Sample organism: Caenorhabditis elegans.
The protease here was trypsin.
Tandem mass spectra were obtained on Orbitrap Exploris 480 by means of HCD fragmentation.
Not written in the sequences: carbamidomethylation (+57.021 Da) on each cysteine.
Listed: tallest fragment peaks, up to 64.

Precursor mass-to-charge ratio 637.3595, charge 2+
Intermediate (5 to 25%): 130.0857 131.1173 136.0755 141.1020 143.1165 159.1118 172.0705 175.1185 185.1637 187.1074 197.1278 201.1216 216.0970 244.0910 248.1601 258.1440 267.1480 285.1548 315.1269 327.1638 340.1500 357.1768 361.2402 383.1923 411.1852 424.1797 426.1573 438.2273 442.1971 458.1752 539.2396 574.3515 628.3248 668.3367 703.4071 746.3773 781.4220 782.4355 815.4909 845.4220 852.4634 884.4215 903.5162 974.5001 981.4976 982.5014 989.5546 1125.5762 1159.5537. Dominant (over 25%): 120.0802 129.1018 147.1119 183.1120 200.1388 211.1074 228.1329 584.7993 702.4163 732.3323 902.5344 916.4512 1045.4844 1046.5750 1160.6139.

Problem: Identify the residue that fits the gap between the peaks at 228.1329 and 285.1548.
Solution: A residue mass of 57.0215, that of glycine (G), matches the observed gap of 57.0219.

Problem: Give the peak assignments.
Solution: 147.1119 y1, 248.1601 y2, 361.2402 y3, 574.3515 y5, 702.4163 y6, 815.4909 y7, 902.5344 y8, 989.5546 y9, 1046.5750 y10, 1160.6139 y11, 228.1329 b2, 285.1548 b3, 129.1018 y1-H2O, 130.0857 y1-NH3, 211.1074 b2-NH3, 267.1480 b3-H2O, 442.1971 b5-NH3, 200.1388 a2

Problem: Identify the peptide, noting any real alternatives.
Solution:
- INGSSIQNVLTK, 99%

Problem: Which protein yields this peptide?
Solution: CID domain-containing protein (nrd-1, O01864), residues 273 to 284.